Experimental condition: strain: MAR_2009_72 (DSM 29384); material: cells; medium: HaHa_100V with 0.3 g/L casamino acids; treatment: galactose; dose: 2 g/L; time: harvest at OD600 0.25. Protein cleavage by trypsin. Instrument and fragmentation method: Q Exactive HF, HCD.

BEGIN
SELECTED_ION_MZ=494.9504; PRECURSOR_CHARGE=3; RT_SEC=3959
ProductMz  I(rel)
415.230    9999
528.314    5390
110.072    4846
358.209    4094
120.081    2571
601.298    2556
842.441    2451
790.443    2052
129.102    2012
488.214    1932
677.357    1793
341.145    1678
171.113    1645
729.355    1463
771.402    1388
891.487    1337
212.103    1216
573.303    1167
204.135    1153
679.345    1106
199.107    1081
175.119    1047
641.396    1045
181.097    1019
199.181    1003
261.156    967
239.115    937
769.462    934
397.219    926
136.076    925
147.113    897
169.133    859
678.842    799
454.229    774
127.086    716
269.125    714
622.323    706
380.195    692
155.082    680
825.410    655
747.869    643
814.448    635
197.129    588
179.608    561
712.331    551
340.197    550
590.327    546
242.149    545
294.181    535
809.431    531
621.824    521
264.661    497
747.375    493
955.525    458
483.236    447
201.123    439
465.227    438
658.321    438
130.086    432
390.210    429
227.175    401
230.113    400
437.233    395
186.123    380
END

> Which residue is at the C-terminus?
That is lysine (K).

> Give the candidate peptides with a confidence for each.
IPNEFIGALIGPGGK, 0.99

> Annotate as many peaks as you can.
120.081 = F immonium, 127.086 = internal GP-CO, 129.102 = y1-H2O+, 130.086 = y1-NH3+, 147.113 = y1+, 155.082 = internal GP, 171.113 = internal IG, 179.608 = y4++, 186.123 = y2-H2O+, 199.181 = internal LI-CO, 204.135 = y2+, 212.103 = internal PN, 227.175 = internal LI, 242.149 = internal IGA, 261.156 = y3+, 264.661 = y6++, 269.125 = internal GPGG, 340.197 = y4-H2O+, 341.145 = internal PNE, 358.209 = y4+, 415.230 = y5+, 454.229 = b4+, 488.214 = internal PNEF, 528.314 = y6+, 573.303 = a5+, 601.298 = b5+, 641.396 = y7+, 658.321 = internal PNEFIG, 769.462 = y9+, 771.402 = b7+, 814.448 = a8+, 825.410 = b8-NH3+, 842.441 = b8+, 955.525 = b9+

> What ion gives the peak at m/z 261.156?
The annotation at m/z 261.156 is y3+, which stands for the last 3 residues (GGK), charge 1+.

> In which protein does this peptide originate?
Polyribonucleotide nucleotidyltransferase (pnp, A0A1H4JFC2, Maribacter dokdonensis), residues 563 to 577; the same sequence is also encoded elsewhere (other genes: 1).